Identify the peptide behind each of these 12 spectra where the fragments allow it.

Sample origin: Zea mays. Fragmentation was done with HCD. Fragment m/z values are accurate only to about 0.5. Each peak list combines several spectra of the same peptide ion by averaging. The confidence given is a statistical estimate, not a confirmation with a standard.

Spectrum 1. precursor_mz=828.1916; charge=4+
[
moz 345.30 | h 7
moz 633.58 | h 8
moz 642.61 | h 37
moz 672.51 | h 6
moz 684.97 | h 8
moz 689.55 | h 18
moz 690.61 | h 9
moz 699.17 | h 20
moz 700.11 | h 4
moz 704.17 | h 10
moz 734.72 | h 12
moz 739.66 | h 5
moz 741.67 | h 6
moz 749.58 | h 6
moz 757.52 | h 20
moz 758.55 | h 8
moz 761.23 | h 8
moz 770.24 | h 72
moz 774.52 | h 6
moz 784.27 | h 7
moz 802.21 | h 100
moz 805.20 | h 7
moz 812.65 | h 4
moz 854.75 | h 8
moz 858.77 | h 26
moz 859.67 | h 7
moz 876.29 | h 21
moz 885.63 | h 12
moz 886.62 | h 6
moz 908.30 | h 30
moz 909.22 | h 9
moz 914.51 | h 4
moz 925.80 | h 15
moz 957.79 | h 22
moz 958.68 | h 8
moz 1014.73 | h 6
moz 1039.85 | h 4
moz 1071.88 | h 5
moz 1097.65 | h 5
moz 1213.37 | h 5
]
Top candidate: RVILC(+57.02)DKPDADIVVLPVGTPVTM(+15.99)DFRPNR
Estimated confidence: fairly high, 90%
Annotation: 345.30 = y5^2+, 642.61 = b5 or b11^2+, 672.51 = y5-NH3, 689.55 = y5, 690.61 = y5 isotope, 699.17 = b12^2+, 704.17 = y12^2+, 757.52 = b6, 758.55 = b6 isotope, 802.21 = y14^2+, 854.75 = b15^2+, 858.77 = y15^2+, 885.63 = b7, 886.62 = b7 isotope, 908.30 = y16^2+, 957.79 = y17^2+, 1097.65 = b9, 1213.37 = y22^2+

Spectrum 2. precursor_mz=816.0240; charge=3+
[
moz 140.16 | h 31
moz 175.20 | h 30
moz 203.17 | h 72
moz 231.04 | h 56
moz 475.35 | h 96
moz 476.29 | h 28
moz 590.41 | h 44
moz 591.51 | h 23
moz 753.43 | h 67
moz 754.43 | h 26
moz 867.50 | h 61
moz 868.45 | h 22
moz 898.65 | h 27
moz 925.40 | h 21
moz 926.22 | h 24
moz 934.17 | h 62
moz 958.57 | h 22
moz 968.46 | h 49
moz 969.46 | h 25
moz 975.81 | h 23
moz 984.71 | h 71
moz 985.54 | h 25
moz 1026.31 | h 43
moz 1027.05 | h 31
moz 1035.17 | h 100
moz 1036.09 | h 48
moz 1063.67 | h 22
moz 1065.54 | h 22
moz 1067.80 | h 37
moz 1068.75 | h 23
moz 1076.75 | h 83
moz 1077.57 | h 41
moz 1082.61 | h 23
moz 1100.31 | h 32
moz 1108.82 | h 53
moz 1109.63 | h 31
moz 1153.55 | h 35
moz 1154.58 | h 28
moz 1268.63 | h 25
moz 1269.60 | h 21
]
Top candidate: TEM(+15.99)TTAERELDANTNYDWNR
Estimated confidence: high, 99%
Annotation: 175.20 = y1, 203.17 = a2, 231.04 = b2, 475.35 = y3, 476.29 = y3 isotope, 590.41 = y4, 753.43 = y5, 754.43 = y5 isotope, 867.50 = y6, 868.45 = y6 isotope, 898.65 = y14^2+, 925.40 = y15-NH3^2+ or y15-H2O^2+, 934.17 = y15^2+, 968.46 = y7, 969.46 = y7 isotope, 975.81 = y16-H2O^2+, 984.71 = y16^2+, 1035.17 = y17^2+, 1065.54 = b9, 1082.61 = y8, 1108.82 = y18^2+, 1153.55 = y9, 1154.58 = y9 isotope, 1268.63 = y10, 1269.60 = y10 isotope

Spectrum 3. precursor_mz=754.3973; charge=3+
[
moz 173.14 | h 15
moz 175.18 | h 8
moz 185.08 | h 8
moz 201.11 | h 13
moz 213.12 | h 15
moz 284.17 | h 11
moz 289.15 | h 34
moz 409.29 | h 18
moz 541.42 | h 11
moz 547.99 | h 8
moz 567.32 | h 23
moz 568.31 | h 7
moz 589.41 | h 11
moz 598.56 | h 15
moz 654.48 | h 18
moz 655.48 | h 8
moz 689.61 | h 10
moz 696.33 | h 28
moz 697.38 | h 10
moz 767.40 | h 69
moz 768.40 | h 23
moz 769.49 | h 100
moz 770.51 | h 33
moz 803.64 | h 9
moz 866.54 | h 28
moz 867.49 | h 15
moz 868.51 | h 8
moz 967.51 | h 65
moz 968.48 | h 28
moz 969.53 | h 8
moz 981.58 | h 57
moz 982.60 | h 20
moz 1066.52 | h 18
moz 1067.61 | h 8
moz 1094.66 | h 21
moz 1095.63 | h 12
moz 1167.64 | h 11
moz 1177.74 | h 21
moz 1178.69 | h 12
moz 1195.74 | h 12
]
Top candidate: RLASILDPDLTVTVAEYDGGR
Estimated confidence: high, 99%
Annotation: 175.18 = y1, 284.17 = y5^2+, 289.15 = y3, 541.42 = b5, 547.99 = b10^2+, 567.32 = y5, 568.31 = y5 isotope, 589.41 = b11-H2O^2+, 598.56 = b11^2+, 654.48 = b6, 655.48 = b6 isotope, 689.61 = b13-H2O^2+ or y13-H2O^2+, 696.33 = y6, 697.38 = y6 isotope, 767.40 = y7, 768.40 = y7 isotope, 769.49 = b7, 770.51 = b7 isotope, 866.54 = b8, 867.49 = b8 isotope, 967.51 = y9, 968.48 = y9 isotope, 981.58 = b9, 982.60 = b9 isotope, 1066.52 = y10, 1067.61 = y10 isotope, 1094.66 = b10, 1095.63 = b10 isotope, 1167.64 = y11, 1177.74 = b11-H2O, 1178.69 = b11-H2O isotope, 1195.74 = b11

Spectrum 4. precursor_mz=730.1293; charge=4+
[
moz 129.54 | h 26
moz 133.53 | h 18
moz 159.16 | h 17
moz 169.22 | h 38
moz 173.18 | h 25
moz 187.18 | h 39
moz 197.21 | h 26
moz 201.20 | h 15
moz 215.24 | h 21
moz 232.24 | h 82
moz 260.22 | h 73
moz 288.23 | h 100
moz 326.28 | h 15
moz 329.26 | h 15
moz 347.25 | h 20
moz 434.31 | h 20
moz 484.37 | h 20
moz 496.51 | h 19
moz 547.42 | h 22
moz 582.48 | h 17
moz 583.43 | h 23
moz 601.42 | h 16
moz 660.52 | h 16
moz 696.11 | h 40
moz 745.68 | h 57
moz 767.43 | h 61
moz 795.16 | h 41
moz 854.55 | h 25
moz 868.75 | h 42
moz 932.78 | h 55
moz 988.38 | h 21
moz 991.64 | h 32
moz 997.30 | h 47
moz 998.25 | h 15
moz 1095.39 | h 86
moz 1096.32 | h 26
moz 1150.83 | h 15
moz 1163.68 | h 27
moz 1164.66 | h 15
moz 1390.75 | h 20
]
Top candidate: TWITVQPVEGAFVVNLGDHGHLLSN(+0.98)GR
Estimated confidence: high, 99%
Annotation: 159.16 = immonium W, 201.20 = b3^2+, 215.24 = y2-NH3, 232.24 = y2, 260.22 = a2, 288.23 = b2, 329.26 = y3-H2O, 347.25 = y3, 434.31 = y4, 484.37 = b4-H2O, 496.51 = y9^2+, 547.42 = y5, 582.48 = y11^2+, 583.43 = b5-H2O, 601.42 = b5, 660.52 = y6, 696.11 = y13^2+, 745.68 = y14^2+, 795.16 = y15^2+, 854.55 = y8, 868.75 = y16^2+, 932.78 = y18^2+, 991.64 = y9, 997.30 = y19^2+, 1095.39 = y21^2+, 1163.68 = y11, 1390.75 = y13

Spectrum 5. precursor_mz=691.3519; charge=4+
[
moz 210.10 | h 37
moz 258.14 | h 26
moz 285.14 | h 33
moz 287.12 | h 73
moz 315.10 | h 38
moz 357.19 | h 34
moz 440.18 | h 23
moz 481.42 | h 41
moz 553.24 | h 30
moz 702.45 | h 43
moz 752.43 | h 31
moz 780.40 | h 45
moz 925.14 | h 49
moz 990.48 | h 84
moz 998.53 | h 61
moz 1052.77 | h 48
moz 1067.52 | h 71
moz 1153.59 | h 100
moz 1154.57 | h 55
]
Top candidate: SAGVAGVVQFDTAQNHILAAGEDNHIK
Estimated confidence: low, 60%
Annotation: 315.10 = b4, 440.18 = y12^3+, 752.43 = b9-NH3, 780.40 = y14^2+, 1067.52 = y10

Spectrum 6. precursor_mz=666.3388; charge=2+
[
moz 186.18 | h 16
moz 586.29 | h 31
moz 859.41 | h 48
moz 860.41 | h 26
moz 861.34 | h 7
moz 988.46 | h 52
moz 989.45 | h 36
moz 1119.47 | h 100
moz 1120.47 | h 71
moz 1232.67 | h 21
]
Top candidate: VLMESWYYLK
Estimated confidence: high, 99%
Annotation: 586.29 = y4, 859.41 = y6, 860.41 = y6 isotope, 988.46 = y7, 989.45 = y7 isotope, 1119.47 = y8, 1120.47 = y8 isotope, 1232.67 = y9

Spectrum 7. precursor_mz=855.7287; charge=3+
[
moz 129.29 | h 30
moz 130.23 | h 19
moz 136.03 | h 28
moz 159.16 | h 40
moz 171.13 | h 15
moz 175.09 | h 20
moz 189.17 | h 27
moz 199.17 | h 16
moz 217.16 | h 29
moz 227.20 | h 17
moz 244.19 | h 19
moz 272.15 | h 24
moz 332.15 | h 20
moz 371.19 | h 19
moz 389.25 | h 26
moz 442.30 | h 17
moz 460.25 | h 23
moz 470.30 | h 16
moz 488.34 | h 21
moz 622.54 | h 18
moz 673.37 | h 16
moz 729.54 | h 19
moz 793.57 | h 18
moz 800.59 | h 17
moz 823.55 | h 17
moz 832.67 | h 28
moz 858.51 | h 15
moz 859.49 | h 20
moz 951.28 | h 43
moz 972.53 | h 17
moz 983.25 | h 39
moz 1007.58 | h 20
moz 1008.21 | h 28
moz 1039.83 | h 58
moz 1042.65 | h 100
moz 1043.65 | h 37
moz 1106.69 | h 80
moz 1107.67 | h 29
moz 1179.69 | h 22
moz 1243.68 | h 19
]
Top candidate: SEDGVLWDSFWHPTDTILSGM(+15.99)R
Estimated confidence: fairly high, 90%
Annotation: 159.16 = immonium W, 175.09 = y1, 189.17 = a2, 199.17 = b2-H2O, 217.16 = b2, 332.15 = b3, 371.19 = b4-H2O, 389.25 = b4, 460.25 = a5, 470.30 = b5-H2O, 488.34 = b5, 622.54 = y11^2+, 793.57 = y7, 823.55 = y14-H2O^2+, 832.67 = y14^2+, 983.25 = y16^2+, 1039.83 = y17^2+, 1106.69 = y10, 1107.67 = y10 isotope, 1243.68 = y11

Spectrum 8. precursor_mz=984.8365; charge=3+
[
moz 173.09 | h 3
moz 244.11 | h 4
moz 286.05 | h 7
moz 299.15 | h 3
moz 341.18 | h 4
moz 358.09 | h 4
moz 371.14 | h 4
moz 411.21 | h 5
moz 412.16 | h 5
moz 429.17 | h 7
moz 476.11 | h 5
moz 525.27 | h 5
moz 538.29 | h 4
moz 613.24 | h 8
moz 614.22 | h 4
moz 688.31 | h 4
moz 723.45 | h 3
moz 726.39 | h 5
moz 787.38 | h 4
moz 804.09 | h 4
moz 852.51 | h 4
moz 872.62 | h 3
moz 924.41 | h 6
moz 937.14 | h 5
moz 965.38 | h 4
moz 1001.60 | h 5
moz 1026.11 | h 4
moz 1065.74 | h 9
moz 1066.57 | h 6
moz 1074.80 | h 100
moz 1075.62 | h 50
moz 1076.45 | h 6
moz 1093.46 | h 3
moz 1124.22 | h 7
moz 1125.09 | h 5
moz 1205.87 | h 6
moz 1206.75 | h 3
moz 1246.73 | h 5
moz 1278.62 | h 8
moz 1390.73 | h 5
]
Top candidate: TAANAIYVPPSQ(+0.98)QGTIDLQSGILHAEEK
Estimated confidence: low, 40%
Alternative assignments: TAANAIYVPPSQQ(+0.98)GTIDLQSGILHAEEK (very low, 35%); TAANAIYVPPSQQGTIDLQ(+0.98)SGILHAEEK (very low, 10%)
The fragments leave the site open.
Annotation for the first candidate: 173.09 = b2, 244.11 = b3, 341.18 = b4-NH3, 358.09 = b4, 411.21 = b5-H2O, 429.17 = b5, 476.11 = y4, 525.27 = b6-NH3, 613.24 = y5, 614.22 = y5 isotope, 688.31 = b7-NH3, 726.39 = y6, 787.38 = b8-NH3, 965.38 = y9-H2O, 1065.74 = y20-H2O^2+, 1074.80 = y20^2+, 1093.46 = y10-H2O, 1390.73 = y26^2+

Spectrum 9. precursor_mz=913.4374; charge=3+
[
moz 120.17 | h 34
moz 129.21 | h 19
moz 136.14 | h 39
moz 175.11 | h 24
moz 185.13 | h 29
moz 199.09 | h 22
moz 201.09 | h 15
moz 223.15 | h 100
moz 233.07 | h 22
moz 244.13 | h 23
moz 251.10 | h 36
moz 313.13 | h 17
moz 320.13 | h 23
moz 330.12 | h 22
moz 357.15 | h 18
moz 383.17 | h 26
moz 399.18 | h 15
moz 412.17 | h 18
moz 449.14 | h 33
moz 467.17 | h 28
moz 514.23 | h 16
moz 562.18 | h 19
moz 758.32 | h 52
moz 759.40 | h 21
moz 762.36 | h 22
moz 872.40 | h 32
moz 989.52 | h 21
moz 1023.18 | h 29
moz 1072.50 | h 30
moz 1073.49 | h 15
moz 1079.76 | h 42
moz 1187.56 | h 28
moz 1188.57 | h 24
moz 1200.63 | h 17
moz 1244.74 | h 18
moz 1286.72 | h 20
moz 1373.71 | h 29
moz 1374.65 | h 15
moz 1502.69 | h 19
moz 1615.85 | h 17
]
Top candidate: SYSEIIN(+0.98)ESVIESVDSLNPFMHAR
Estimated confidence: high, 99%
Annotation: 120.17 = immonium F, 136.14 = immonium Y, 175.11 = y1, 223.15 = a2, 233.07 = b2-H2O, 251.10 = b2, 320.13 = b3-H2O, 383.17 = y3, 449.14 = b4-H2O, 467.17 = b4, 514.23 = y4, 562.18 = b5-H2O or b10^2+, 758.32 = y6, 759.40 = y6 isotope, 872.40 = y7, 1072.50 = y9, 1073.49 = y9 isotope, 1079.76 = y19^2+, 1187.56 = y10, 1188.57 = y10 isotope, 1244.74 = y22^2+, 1286.72 = y11, 1373.71 = y12, 1374.65 = y12 isotope, 1502.69 = y13, 1615.85 = y14

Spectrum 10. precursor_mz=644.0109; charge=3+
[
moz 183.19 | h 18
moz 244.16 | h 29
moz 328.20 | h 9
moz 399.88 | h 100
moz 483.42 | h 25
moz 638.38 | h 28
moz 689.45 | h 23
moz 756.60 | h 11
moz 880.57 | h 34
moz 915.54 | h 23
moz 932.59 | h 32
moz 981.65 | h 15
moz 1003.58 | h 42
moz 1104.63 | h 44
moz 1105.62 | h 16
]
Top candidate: RVVKDEVTAQDLWWGK
Estimated confidence: fairly high, 90%
Annotation: 483.42 = b4, 638.38 = prec-H2O^3+, 689.45 = y5, 915.54 = y7-NH3, 932.59 = y7, 981.65 = b9-NH3, 1003.58 = y8, 1104.63 = y9, 1105.62 = y9 isotope

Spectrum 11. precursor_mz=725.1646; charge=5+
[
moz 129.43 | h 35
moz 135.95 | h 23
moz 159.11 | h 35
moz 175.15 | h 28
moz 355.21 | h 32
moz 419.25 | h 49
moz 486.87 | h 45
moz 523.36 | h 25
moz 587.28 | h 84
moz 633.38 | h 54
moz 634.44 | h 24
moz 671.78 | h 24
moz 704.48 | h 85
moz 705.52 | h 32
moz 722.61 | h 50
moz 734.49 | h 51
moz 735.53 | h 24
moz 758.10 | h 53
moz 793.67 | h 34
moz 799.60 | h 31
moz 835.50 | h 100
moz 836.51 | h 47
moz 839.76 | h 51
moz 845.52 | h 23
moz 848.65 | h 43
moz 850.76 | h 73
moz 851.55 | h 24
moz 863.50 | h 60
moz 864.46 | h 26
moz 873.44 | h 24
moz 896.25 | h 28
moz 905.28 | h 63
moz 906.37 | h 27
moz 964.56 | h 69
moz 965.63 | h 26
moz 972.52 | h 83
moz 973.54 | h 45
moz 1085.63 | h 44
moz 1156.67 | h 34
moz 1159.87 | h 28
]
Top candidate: RM(+15.99)DPAFETPNKPPPTLLN(+0.98)AATWALHMAGSSNLR
Estimated confidence: medium, 65%
Alternative assignments: RM(+15.99)DPAFETPN(+0.98)KPPPTLLNAATWALHMAGSSNLR (very low, 35%)
The fragments leave the site open.
Annotation for the first candidate: 159.11 = immonium W, 175.15 = y1, 419.25 = b3, 486.87 = y9^2+, 587.28 = b5, 633.38 = y6, 634.44 = y6 isotope, 704.48 = y7, 705.52 = y7 isotope, 722.61 = y13^2+, 734.49 = b6, 735.53 = b6 isotope, 758.10 = y14^2+, 793.67 = y15^2+, 835.50 = y8, 836.51 = y8 isotope, 845.52 = b7-H2O, 848.65 = b15^2+, 850.76 = y16^2+, 863.50 = b7, 864.46 = b7 isotope, 896.25 = b16-H2O^2+, 905.28 = b16^2+, 972.52 = y9, 973.54 = y9 isotope, 1085.63 = y10, 1156.67 = y11

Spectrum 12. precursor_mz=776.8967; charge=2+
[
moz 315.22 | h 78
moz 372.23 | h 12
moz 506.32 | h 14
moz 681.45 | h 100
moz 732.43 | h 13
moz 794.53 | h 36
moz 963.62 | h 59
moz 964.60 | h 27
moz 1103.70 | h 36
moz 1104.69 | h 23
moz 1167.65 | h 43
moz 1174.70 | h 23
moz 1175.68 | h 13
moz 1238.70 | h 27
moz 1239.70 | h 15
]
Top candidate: SNLAGM(+15.99)GIIPLC(+57.02)YK
Estimated confidence: low, 60%
Annotation: 315.22 = b3, 732.43 = a8, 963.62 = y8, 964.60 = y8 isotope, 1167.65 = y10, 1238.70 = y11, 1239.70 = y11 isotope